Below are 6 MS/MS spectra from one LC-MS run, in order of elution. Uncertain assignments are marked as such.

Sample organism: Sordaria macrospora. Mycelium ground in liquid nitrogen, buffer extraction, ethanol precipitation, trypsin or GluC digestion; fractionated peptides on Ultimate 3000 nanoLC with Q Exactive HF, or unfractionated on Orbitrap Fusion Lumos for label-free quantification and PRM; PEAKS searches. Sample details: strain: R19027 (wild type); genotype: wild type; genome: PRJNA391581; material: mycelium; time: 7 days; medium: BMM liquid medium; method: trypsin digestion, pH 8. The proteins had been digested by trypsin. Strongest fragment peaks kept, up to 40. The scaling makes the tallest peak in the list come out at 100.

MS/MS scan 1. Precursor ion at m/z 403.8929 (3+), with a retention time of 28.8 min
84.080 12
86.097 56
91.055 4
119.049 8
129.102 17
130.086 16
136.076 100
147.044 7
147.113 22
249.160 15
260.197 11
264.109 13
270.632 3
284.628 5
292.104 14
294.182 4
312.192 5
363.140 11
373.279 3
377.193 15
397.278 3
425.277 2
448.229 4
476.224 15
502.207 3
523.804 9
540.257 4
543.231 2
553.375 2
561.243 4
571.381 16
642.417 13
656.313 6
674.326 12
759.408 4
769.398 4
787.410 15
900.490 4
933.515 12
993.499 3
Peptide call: YID[Dehydrated]GHAPTLIK
Match confidence: 85%
Precursor mass error: +1.2 ppm
Explained intensity: 73%
Peaks accounted for:
147.113: y1
260.197: y2
373.279: y3
571.381: y5
642.417: y6
933.515: y9
523.804: y10(2+)
284.628: b5(2+)
129.102: y1-18
130.086: y1-17
553.375: y5-18
249.160: a2
292.104: int. D[Dehydrated]GH
294.182: int. PTL-18
312.192: int. PTL
363.140: int. D[Dehydrated]GHA
425.277: int. PTLI
84.080: immonium K-17
86.097: immonium L/I
136.076: immonium Y

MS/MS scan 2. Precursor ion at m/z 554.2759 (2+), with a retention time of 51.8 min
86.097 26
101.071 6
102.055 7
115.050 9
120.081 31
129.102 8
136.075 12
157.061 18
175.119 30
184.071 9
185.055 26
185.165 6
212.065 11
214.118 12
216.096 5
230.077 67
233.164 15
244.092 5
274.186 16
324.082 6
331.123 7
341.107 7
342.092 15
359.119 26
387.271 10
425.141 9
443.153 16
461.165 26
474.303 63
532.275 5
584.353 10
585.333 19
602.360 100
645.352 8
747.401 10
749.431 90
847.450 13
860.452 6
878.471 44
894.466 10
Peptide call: N[Deamidated]NEFQSLVR
Match confidence: 65%
Lower-ranked matches: NN[Deamidated]EFQSLVR, 35%
Too few site-determining ions to place the modification firmly.
Peaks accounted for (top candidate):
175.119: y1
274.186: y2
387.271: y3
474.303: y4
602.360: y5
749.431: y6
878.471: y7
230.077: b2
359.119: b3
584.353: y5-18
585.333: y5-17
860.452: y7-18
212.065: b2-18
341.107: b3-18
342.092: b3-17
331.123: a3
216.096: int. QS
244.092: int. NE
86.097: immonium L/I
101.071: immonium Q
102.055: immonium E
120.081: immonium F

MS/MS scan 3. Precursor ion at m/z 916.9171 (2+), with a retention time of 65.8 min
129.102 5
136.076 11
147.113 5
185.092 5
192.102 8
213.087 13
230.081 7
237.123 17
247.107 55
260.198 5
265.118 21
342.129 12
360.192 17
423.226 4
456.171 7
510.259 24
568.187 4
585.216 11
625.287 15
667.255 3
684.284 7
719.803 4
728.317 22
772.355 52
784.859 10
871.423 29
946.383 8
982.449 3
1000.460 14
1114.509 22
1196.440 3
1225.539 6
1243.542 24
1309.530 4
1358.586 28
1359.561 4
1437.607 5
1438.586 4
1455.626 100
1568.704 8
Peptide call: YTLPDENEVFDSM[Dioxidation]LK
Match confidence: 90%
Precursor mass error: +0.6 ppm
Explained intensity: 93%
Peaks accounted for:
147.113: y1
260.198: y2
423.226: y3
510.259: y4
625.287: y5
772.355: y6
871.423: y7
1000.460: y8
1114.509: y9
1243.542: y10
1358.586: y11
1455.626: y12
728.317: y12(2+)
1568.704: y13
784.859: y13(2+)
265.118: b2
129.102: y1-18
982.449: y8-18
1225.539: y10-18
1437.607: y12-18
1438.586: y12-17
719.803: y12-17(2+)
247.107: b2-18
360.192: b3-18
237.123: a2
185.092: int. PD-28
213.087: int. PD
342.129: int. PDE
456.171: int. PDEN
585.216: int. PDENE
684.284: int. PDENEV
136.076: immonium Y

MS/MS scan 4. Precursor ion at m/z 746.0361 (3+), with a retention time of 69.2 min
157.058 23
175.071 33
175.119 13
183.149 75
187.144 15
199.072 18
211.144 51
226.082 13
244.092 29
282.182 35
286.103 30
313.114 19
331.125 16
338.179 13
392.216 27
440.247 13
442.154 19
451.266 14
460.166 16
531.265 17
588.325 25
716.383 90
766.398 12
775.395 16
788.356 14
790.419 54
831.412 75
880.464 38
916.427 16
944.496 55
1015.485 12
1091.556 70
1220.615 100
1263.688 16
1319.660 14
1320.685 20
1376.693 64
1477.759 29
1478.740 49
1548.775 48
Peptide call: SSSSEPIATGVEFLDGAHLYR
Match confidence: 99%
Precursor mass error: +2.5 ppm
Explained intensity: 69%
Peaks accounted for:
175.119: y1
338.179: y2
451.266: y3
588.325: y4
716.383: y6
831.412: y7
944.496: y8
1091.556: y9
1220.615: y10
1319.660: y11
1376.693: y12
1477.759: y13
1548.775: y14
175.071: b2
157.058: b2-18
244.092: b3-18
331.125: b4-18
460.166: b5-18
183.149: int. PI-28
211.144: int. PI
282.182: int. PIA
440.247: int. PIATG

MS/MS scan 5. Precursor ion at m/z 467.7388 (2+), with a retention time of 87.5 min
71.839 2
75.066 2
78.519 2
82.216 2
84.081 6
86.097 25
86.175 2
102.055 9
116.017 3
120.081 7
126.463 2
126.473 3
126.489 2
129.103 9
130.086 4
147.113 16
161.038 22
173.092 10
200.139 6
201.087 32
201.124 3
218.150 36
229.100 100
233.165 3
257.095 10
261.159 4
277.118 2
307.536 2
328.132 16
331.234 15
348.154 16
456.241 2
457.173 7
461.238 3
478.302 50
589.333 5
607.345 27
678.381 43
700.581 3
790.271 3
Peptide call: C[Pyro-carbamidomethyl]IAEFLAK
Match confidence: 75%
Peaks accounted for:
147.113: y1
218.150: y2
331.234: y3
478.302: y4
607.345: y5
678.381: y6
257.095: b2
328.132: b3
457.173: b4
129.103: y1-18
130.086: y1-17
200.139: y2-18
201.124: y2-17
589.333: y5-18
116.017: a1
229.100: a2
173.092: int. AE-28
201.087: int. AE
233.165: int. FL-28
261.159: int. FL
277.118: int. EF
348.154: int. AEF
461.238: int. IAEF
84.081: immonium K-17
86.097: immonium L/I
102.055: immonium E
120.081: immonium F

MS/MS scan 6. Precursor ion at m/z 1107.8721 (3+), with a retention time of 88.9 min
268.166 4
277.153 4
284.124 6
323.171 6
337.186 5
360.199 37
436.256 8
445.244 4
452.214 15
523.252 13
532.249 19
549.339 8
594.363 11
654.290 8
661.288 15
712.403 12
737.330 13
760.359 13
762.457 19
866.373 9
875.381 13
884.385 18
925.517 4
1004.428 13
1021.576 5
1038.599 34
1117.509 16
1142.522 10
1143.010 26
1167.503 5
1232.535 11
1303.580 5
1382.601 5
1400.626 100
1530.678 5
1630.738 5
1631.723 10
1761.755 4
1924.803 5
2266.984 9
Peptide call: YLPAPAVLNVPPQEAMTEPADLEDVEGN[Deamidated]GAGR
Match confidence: 98%
Precursor mass error: +2.2 ppm
Explained intensity: 78%
Peaks accounted for:
360.199: y4
532.249: y6
661.288: y7
760.359: y8
875.381: y9
1004.428: y10
1117.509: y11
1232.535: y12
1303.580: y13
1400.626: y14
1630.738: y16
1761.755: y17
1142.522: y22(2+)
277.153: b2
445.244: b4
712.403: b7
1038.599: b10
1382.601: y14-18
2266.984: y22-17
1021.576: b10-17
268.166: int. PAV
284.124: int. PAD
323.171: int. PPQ
337.186: int. PAPA
436.256: int. PAPAV
452.214: int. PPQE
523.252: int. PPQEA
549.339: int. PAPAVL
594.363: int. PAVLNV
654.290: int. PPQEAM